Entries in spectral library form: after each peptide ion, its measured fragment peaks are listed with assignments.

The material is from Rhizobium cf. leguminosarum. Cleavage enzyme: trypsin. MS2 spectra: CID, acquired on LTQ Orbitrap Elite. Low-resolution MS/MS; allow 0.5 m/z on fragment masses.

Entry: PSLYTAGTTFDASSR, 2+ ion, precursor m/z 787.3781
297.94 → 9 = b3
414.07 → 8
420.10 → 22 = y4
433.04 → 14 = a4
434.08 → 11
461.03 → 15 = b4
535.10 → 9 = y5
544.15 → 13 = b5-H2O
562.09 → 8 = b5
612.26 → 10
615.20 → 23 = b6-H2O
633.12 → 14 = b6
649.17 → 62
649.59 → 36
682.19 → 18 = y6
686.25 → 15 = y13-H2O(2+)
691.15 → 10
769.26 → 12
769.64 → 18
773.29 → 13 = b8-H2O
778.28 → 28 = precursor-H2O(2+)
778.69 → 16
819.15 → 8
884.35 → 28 = y8
885.36 → 9 = y8 M+1
906.27 → 15
923.22 → 8 = y9-H2O
941.35 → 100 = y9
942.30 → 40 = y9 M+1
963.34 → 33
1012.38 → 63 = y10
1013.31 → 17 = y10 M+1
1062.39 → 20
1113.39 → 64 = y11
1114.38 → 32 = y11 M+1
1161.50 → 14
1260.40 → 8
1276.49 → 33 = y12
1277.46 → 15 = y12 M+1
1389.58 → 11 = y13
How sure: confident

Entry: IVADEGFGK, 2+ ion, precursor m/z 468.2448
174.84 → 2
184.93 → 10 = a2
212.93 → 13 = b2
380.96 → 100
381.49 → 22
388.09 → 1
450.46 → 1
451.08 → 1
458.60 → 4
459.09 → 16 = precursor-H2O(2+)
459.51 → 9
537.18 → 1 = y5
652.18 → 4 = y6
664.19 → 2
722.61 → 1
723.20 → 53 = y7
724.18 → 10 = y7 M+1
761.22 → 8 = a8
762.26 → 2
822.33 → 2 = y8
How sure: confident